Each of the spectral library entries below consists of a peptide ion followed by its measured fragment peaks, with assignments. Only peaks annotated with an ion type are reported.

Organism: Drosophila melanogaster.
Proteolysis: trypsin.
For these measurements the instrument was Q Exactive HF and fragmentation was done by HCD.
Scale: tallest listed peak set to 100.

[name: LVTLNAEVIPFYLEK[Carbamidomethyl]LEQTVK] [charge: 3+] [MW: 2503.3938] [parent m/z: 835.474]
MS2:
183.112(6) int. VT-H2O
185.165(54) a2
186.087(20) int. NA
187.144(27) int. TL-CO
201.087(10) int. AE
201.123(9) int. VT
213.160(34) b2
215.139(11) int. TL
217.135(6) int. PF-CO
228.134(5) int. LN
229.118(8) int. EV
245.128(10) int. PF
296.197(24) b3-H2O
300.154(16) int. AEV
314.207(25) b3
315.130(19) int. NAE
329.182(8) int. TLN
400.220(6) int. TLNA
408.191(11) int. PFY
414.198(27) int. NAEV
604.331(7) y5
650.316(5) int. PFYLE
654.363(6) y10 2+
717.413(8) y6
776.425(67) y12 2+
832.965(12) y13 2+
902.531(13) y7
1031.571(12) y8
1144.655(14) y9
1307.719(14) y10
1454.791(9) y11
1551.845(100) y12
1664.916(10) y13
Match probability: 0.90

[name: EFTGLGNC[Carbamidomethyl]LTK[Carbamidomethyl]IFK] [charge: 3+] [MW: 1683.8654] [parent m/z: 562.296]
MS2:
120.081(100) Imm-F
129.103(55) y1-H2O
130.087(46) y1-NH3
133.043(11) Imm-C(cam)
147.113(57) y1
249.124(88) a2
259.108(24) b2-H2O
294.180(49) y2
332.102(20) int. GNC[Carbamidomethyl]
360.155(25) b3-H2O
400.257(17) int. LTK[Carbamidomethyl]
407.266(11) y3
417.177(21) b4-H2O
569.309(61) y9 2+
592.379(20) y4
625.849(23) y10 2+
654.365(24) y11 2+
693.429(64) y5
806.518(39) y6
966.542(29) y7
1137.603(24) y9
Match probability: 0.90